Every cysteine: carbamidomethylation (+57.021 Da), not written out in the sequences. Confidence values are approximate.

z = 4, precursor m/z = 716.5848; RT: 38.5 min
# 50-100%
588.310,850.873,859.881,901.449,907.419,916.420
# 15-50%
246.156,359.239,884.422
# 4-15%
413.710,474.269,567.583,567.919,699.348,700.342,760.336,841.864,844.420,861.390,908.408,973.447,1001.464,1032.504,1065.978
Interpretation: EAWADHHLGDRDSLDLMGQQNDLAR - fairly confident, 90%
Mods: none
Monoisotopic mass: 2862.3104 Da
Precursor mass error: -0.1 ppm
Bond coverage: 8 of 24
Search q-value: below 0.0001
Residues the ladder does not order: E1-D15, A24-R25
Annotated peaks:
- 850.873: b15-H2O++
- 859.881: b15++
- 588.310: y5
- 901.449: y8
- 916.420: b16++
- 907.419: b16-H2O++
- 359.239: y3
- 884.422: y8-NH3
- 246.156: y2
- 474.269: y4
- 1001.464: b18-H2O++
- 699.348: y6-NH3
- 1065.978: b19-NH3++
- 1032.504: y9
- 844.420: y7
- 413.710: y7-H2O++

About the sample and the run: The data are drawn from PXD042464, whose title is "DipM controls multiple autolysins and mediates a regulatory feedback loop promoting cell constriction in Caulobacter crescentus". Organism(s): Caulobacter vibrioides. Sample details: strain: NA1000 derivative; material: cells; extract: anti-FLAG co-immunoprecipitation after formaldehyde crosslinking. Cleavage enzyme: trypsin. Measured on Q Exactive Plus (HCD).